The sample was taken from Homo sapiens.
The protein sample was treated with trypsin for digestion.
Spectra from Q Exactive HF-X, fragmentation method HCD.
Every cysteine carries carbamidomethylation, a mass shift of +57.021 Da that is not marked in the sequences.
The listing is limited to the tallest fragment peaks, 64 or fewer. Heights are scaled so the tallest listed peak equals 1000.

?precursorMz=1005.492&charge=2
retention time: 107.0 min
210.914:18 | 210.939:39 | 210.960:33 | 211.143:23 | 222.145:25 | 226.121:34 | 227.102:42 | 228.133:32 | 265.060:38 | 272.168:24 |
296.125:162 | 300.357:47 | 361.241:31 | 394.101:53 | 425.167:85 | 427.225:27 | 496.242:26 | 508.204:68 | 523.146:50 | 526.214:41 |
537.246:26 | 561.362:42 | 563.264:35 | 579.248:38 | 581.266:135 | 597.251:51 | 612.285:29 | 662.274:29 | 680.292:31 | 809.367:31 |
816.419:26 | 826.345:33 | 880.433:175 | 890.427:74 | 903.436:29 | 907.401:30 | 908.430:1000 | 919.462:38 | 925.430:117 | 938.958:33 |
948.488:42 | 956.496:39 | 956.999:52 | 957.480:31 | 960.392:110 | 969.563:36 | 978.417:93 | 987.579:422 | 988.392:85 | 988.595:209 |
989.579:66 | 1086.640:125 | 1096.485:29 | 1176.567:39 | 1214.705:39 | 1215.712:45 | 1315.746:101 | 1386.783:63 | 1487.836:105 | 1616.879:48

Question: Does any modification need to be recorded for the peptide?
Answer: Yes. The peptide carries the following: phosphorylation on S1.

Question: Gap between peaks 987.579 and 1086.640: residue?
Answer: Taking the difference yields 99.061, in agreement with valine (V), residue mass 99.068.

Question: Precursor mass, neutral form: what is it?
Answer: 2008.969 Da; that is (m/z − 1.00728) times 2.

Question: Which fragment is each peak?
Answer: {"265.060": "b2", "296.125": "b3-H3PO4", "361.241": "y3", "394.101": "b3", "425.167": "b4-H3PO4", "523.146": "b4", "526.214": "b5-H3PO4", "561.362": "y5", "597.251": "b6-H3PO4", "826.345": "b8-H3PO4", "925.430": "b9-H3PO4", "956.496": "precursor-H3PO4²⁺", "956.999": "precursor-H3PO4²⁺+i", "969.563": "y9-H2O", "987.579": "y9", "1086.640": "y10", "1214.705": "y11", "1215.712": "y11+i", "1315.746": "y12", "1386.783": "y13", "1487.836": "y14", "1616.879": "y15"}

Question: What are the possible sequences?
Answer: S(ph)PEETATQVPSLESLTLK (high, 99%)

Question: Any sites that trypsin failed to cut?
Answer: No missed sites.

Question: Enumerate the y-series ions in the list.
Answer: y3, y5, y9, y10, y11, y12, y13, y14 and y15.